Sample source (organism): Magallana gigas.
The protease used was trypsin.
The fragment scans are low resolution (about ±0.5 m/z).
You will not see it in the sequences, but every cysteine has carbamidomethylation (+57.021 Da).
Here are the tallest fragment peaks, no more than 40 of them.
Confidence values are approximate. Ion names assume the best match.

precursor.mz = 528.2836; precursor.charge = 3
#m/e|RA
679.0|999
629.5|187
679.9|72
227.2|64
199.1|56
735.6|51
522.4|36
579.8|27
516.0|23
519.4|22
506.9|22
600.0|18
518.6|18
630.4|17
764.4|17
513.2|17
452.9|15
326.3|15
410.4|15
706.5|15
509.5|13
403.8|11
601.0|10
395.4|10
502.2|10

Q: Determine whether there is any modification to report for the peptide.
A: The answer is no.

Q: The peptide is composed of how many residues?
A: Its length is 13 residues.

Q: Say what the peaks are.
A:
mz,ion
579.8,y9^2
629.5,y10^2 +V
679.0,y11^2 +V
735.6,y12^2 +L
227.2,b2 +LL
199.1,a2

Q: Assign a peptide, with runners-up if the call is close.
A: LLVVDPETDKYYK (confidence 0.99)

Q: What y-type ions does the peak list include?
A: y9, y10, y11 and y12.

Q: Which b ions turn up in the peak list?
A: b2.

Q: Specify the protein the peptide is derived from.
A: PDZ domain-containing protein (A0A8W8MQE5), residues 84 to 96 (not unique: other genes encoding it, 1).

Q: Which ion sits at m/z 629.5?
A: Peak m/z 629.5 -> y10^2: the last 10 residues (VDPETDKYYK), charge 2+.